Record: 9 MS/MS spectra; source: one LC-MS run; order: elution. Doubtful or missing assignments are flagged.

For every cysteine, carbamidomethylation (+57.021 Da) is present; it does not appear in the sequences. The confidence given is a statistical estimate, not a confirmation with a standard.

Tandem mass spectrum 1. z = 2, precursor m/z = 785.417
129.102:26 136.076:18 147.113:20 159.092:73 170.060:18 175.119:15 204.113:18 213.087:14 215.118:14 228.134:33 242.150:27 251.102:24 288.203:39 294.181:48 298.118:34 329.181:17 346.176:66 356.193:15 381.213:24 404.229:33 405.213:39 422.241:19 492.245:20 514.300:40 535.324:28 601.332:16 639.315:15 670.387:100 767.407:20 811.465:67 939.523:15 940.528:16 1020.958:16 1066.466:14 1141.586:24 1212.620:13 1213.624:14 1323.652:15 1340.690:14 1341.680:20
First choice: unidentified

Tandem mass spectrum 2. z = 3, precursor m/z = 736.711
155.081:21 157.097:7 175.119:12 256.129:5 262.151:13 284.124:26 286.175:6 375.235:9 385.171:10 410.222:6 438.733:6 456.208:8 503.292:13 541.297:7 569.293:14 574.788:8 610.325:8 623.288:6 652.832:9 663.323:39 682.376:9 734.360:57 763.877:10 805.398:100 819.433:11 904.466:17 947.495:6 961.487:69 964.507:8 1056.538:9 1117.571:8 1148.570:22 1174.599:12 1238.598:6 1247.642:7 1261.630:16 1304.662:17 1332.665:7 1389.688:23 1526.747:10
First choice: unknown

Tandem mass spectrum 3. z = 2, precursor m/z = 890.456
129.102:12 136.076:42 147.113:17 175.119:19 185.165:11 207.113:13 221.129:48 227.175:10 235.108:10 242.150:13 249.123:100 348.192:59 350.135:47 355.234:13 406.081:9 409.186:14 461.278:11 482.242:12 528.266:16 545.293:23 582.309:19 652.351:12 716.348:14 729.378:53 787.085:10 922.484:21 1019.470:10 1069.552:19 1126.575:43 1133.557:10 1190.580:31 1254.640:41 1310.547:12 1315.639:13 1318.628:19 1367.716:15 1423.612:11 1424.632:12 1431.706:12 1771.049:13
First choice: unidentified

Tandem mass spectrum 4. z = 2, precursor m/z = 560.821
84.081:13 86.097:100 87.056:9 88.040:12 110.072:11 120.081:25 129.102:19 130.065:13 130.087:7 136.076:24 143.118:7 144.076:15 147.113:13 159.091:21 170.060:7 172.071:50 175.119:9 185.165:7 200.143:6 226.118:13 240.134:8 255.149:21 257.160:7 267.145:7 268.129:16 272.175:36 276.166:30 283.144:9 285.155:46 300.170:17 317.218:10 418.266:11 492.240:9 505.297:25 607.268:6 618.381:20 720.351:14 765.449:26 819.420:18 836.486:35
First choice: not identified

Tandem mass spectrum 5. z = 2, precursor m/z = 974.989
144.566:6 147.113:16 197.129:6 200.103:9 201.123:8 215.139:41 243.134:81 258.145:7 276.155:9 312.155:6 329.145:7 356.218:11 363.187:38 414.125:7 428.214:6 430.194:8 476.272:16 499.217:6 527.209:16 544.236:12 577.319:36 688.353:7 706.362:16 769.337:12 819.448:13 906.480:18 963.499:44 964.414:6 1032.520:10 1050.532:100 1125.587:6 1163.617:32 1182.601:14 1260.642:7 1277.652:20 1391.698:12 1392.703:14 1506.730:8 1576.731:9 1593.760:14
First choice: ELLEKQGIDMKQEMEK [possible, 55%]
Annotated peaks:
- b2, 243.134
- a2, 215.139
- y1, 147.113
- y13, 1593.760
- b3, 356.218
- y2, 276.155
- y13-NH3, 1576.731
- y2-H2O, 258.145

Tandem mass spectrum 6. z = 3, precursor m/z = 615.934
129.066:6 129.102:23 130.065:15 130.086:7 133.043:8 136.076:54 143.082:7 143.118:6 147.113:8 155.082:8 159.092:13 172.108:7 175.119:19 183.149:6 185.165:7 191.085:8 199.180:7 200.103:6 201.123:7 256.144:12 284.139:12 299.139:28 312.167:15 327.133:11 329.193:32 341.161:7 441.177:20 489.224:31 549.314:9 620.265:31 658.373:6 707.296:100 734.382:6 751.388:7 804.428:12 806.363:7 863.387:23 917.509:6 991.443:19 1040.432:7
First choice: unassigned

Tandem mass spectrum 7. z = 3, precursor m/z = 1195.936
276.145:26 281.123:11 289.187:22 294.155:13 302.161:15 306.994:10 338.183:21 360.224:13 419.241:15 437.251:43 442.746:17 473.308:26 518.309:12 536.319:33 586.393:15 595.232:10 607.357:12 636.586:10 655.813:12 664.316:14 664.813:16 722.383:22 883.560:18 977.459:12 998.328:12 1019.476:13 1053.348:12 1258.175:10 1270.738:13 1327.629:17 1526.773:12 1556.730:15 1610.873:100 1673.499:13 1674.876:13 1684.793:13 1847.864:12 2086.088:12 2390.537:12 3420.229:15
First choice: unassigned

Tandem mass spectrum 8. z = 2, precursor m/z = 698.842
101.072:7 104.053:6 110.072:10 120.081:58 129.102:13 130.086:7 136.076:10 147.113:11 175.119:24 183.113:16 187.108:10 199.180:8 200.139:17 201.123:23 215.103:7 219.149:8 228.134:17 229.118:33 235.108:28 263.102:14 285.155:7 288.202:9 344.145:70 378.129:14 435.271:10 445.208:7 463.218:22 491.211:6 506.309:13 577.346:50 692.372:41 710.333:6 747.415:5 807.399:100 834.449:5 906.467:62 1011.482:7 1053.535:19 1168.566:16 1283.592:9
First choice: no reliable match

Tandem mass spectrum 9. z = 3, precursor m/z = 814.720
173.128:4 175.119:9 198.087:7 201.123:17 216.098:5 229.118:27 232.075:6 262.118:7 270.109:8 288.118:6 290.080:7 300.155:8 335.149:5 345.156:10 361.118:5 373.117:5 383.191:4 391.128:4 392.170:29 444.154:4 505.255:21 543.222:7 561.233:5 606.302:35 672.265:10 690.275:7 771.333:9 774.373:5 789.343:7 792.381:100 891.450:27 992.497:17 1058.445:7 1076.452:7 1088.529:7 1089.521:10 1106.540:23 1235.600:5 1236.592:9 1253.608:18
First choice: not identified

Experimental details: This one is from Dicentrarchus labrax. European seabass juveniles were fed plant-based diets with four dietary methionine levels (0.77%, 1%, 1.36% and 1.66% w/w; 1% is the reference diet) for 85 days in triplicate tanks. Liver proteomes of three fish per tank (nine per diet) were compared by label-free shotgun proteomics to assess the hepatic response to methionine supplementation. Sample details: material: liver; time: 85 days of feeding. Protease used: trypsin. Measured on Q Exactive.